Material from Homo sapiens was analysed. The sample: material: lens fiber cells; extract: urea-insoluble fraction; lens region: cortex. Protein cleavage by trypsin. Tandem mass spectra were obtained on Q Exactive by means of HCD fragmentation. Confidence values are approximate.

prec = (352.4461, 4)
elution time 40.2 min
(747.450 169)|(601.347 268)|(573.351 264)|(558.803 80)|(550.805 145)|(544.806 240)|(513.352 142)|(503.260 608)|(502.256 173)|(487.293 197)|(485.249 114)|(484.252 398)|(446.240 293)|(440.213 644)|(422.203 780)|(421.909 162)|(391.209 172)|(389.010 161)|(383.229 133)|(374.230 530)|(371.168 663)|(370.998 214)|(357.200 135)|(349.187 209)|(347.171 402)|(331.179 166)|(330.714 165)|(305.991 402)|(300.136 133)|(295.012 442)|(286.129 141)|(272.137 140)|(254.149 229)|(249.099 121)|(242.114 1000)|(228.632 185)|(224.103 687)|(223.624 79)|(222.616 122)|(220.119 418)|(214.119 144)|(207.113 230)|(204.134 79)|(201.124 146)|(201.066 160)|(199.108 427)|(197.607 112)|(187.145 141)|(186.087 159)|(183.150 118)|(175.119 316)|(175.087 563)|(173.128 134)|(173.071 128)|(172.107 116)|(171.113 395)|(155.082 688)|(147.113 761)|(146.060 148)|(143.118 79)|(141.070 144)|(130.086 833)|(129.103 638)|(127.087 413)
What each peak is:
* 129.10 = y1-H2O
* 130.09 = y1-NH3
* 147.11 = y1
* 330.71 = y5 2+
* 374.23 = y6 2+
* 383.23 = y9 3+
* 513.35 = y4
* 747.45 = y6
Top hit: [+57.0215]-SDRLMSFRPIK, probability 55% or SD[+57.0215]RLMSFRPIK, probability 15% or something unlisted, probability 30%
The doubt is over which residue is modified.
Measured neutral mass: 1405.755 Da